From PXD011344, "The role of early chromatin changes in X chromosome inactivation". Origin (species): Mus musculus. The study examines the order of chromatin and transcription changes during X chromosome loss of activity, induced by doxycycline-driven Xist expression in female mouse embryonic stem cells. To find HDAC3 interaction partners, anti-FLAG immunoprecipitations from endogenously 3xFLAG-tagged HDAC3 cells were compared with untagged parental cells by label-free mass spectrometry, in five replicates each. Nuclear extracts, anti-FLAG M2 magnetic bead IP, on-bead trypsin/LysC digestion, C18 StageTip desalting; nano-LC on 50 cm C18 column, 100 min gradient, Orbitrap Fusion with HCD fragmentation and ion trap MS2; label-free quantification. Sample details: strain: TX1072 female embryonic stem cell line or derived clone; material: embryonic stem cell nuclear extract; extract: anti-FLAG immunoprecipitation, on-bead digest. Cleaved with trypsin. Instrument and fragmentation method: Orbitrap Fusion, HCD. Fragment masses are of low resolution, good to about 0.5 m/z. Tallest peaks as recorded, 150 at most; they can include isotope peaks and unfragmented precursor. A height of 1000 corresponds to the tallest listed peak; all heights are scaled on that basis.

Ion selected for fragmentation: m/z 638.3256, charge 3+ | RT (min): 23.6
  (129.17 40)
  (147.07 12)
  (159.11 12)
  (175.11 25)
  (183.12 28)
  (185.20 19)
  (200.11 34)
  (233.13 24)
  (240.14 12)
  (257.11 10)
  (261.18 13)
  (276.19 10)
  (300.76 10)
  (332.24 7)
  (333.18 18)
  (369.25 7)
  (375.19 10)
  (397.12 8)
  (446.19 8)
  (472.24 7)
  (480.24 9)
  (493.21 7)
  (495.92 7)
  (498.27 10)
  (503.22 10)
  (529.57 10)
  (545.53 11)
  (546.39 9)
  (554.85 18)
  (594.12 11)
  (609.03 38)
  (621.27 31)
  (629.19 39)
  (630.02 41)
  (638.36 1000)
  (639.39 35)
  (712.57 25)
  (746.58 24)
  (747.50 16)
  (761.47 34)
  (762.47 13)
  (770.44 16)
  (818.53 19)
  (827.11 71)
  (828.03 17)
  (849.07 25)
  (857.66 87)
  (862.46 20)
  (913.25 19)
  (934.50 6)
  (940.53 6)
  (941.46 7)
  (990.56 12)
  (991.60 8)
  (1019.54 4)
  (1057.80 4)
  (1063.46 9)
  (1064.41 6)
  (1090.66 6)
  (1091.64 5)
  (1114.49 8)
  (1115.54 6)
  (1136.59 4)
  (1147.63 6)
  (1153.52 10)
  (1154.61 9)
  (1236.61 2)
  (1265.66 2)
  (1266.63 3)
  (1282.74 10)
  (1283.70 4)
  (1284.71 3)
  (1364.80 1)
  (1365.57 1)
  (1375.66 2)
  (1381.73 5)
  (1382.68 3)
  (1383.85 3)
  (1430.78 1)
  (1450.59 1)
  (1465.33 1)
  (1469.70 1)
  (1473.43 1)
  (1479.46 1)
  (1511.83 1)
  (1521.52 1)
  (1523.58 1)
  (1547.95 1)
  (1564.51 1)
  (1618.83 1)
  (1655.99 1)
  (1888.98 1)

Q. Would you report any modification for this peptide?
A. Modifications to report: none.

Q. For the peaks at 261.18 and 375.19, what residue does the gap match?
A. Observed difference: 114.01. Matching residue: asparagine (N). Residue mass: 114.04.

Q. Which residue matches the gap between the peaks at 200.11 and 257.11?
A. It works out to 57.00, which fits glycine (G) (residue mass 57.02).

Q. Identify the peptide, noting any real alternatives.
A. AQGFQVEYKDFPKNNK
Reliability: 99%

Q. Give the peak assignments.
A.
* 147.07 = y1+
* 183.12 = b2-NH3+
* 200.11 = b2+
* 240.14 = b3-NH3+
* 257.11 = b3+
* 261.18 = y2+
* 300.76 = y5++
* 375.19 = y3+
* 495.92 = y8++
* 503.22 = y4+
* 746.58 = y12-H2O++
* 827.11 = b14++
* 857.66 = y14++
* 862.46 = y7+
* 990.56 = y8+
* 991.60 = y8+ isotope
* 1136.59 = y9-NH3+
* 1153.52 = y9+
* 1154.61 = y9+ isotope
* 1265.66 = y10-NH3+
* 1282.74 = y10+
* 1283.70 = y10+ isotope
* 1381.73 = y11+
* 1382.68 = y11+ isotope

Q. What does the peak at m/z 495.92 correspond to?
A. At m/z 495.92 the ion is y8++, which denotes the last 8 residues (KDFPKNNK), charge 2+.

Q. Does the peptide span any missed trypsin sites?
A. The chain stayed uncut after K9 and K13, which makes 2.

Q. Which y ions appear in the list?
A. y1, y2, y3, y4, y5, y7, y8, y9, y10, y11 and y14.

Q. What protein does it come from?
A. Double-stranded RNA-binding protein Staufen homolog 1 (Stau1, Q9Z108), residues 409 to 424.